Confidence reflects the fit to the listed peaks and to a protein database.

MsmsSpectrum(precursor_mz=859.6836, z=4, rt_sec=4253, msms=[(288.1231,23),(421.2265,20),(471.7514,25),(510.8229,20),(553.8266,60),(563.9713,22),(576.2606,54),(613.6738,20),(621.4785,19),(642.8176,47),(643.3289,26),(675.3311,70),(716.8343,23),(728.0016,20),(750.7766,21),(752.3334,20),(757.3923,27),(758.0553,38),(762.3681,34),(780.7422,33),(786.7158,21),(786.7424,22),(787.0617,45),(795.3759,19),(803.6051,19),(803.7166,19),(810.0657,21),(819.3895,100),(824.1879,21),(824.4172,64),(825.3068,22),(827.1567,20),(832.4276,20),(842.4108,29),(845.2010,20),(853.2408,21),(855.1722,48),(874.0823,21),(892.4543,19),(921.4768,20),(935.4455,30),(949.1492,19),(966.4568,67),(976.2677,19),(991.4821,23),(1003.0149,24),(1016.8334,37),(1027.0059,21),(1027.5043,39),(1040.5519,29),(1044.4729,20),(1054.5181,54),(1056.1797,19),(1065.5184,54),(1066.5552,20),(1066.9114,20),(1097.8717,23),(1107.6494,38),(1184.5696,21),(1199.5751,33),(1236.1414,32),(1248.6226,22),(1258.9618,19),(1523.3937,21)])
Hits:
1) (cam)-AIFTGHSAVVEDVAWHLLHESLFGSVADDQK | 0.50
2) AIFTGH(cam)SAVVEDVAWHLLHESLFGSVADDQK | 0.10
Too few site-determining ions to place the modification firmly.
Marked peaks for the first candidate:
y5	576.26
y6	675.33
y7	762.37
y8	819.39
y9	966.46
y13 2+	716.83
y17 2+	991.48
y18 2+	1027.01
y22 3+	832.43
y29 3+	1065.52
b8	842.41
b10	1040.55
b12 2+	642.82
b20 3+	757.39
b29 3+	1054.52
b8-H2O	824.42
parent-H2O 4+	855.17
y18 2+ isotope	1027.50

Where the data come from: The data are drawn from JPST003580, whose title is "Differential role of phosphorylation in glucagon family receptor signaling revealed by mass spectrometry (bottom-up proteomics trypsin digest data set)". Organism(s): Homo sapiens. Conditions of this sample: strain: FreeStyle 293-F; material: cells; treatment: GIP (1-42); dose: 1 µM; time: 10 min. Peptides were produced with trypsin as the protease.